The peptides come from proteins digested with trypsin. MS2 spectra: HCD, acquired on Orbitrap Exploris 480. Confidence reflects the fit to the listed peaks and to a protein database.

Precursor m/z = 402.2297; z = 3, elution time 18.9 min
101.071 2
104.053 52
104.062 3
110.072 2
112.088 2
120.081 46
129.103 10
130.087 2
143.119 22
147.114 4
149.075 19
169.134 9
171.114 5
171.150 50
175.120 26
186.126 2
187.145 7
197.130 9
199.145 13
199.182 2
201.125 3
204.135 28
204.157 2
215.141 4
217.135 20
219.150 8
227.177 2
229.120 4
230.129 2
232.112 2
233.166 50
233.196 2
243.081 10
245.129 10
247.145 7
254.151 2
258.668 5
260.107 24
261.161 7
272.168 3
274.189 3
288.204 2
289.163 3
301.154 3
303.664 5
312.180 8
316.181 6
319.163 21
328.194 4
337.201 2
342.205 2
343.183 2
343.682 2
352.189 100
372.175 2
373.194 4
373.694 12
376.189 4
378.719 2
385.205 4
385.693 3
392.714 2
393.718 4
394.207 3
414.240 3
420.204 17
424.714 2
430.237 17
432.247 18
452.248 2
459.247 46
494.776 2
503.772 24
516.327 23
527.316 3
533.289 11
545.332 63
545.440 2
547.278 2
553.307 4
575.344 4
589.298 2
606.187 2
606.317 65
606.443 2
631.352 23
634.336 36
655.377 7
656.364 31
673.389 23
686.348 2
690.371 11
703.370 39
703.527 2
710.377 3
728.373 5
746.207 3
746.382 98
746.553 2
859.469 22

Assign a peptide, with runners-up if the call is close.
  VVFIDDGGKVR (0.99)

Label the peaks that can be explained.
112.088 = Imm-R-17, 120.081 = Imm-F, 171.150 = a2, 175.120 = y1, 199.145 = b2, 258.668 = y5(2+), 274.189 = y2, 316.181 = y6(2+), 373.694 = y7(2+), 376.189 = internal FID, 430.237 = y8(2+), 503.772 = y9(2+), 516.327 = y5, 553.307 = y10(2+), 631.352 = y6, 728.373 = b7-18, 746.382 = b7, 859.469 = y8

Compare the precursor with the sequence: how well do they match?
+5.1 ppm, based on a calculated m/z of 402.2277.